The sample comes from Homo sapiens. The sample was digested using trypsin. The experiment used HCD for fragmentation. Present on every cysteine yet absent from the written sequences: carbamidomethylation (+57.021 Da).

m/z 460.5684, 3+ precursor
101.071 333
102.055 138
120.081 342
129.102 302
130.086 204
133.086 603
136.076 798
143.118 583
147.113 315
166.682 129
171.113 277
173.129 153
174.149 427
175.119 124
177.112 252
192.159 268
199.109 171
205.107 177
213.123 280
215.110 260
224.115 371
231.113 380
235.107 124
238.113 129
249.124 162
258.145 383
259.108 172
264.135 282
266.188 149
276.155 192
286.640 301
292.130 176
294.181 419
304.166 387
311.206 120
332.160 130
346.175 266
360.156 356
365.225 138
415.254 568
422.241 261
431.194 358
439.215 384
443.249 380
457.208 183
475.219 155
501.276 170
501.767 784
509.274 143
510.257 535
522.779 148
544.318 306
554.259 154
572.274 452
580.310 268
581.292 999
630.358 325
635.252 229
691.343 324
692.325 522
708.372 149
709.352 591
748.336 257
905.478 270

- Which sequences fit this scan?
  {"EFTPPVQAAYQ(+0.98)K": "99%"}

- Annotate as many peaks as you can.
  imm. Q 101.071; a(1) 102.055; imm. F 120.081; y(1)-H2O 129.102; y(1)-NH3 130.086; imm. Y 136.076; y(1) 147.113; a(2) 249.124; y(2)-H2O 258.145; b(2)-H2O 259.108; y(2) 276.155; internal PPV 294.181; internal FTP 346.175; b(3)-H2O 360.156; internal PPVQ 422.241; y(3) 439.215; b(4)-H2O 457.208; b(4) 475.219; y(9)++ 501.767; y(4) 510.257; b(5)-H2O 554.259; b(5) 572.274; y(5) 581.292; y(6)-NH3 692.325; y(6) 709.352; y(8) 905.478

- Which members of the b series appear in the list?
  b4 and b5.

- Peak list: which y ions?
  y1, y2, y3, y4, y5, y6, y8 and y9.

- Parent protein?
  Hemoglobin subunit beta (HBB, P68871), residues 122 to 133.

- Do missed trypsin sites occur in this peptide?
  There are none.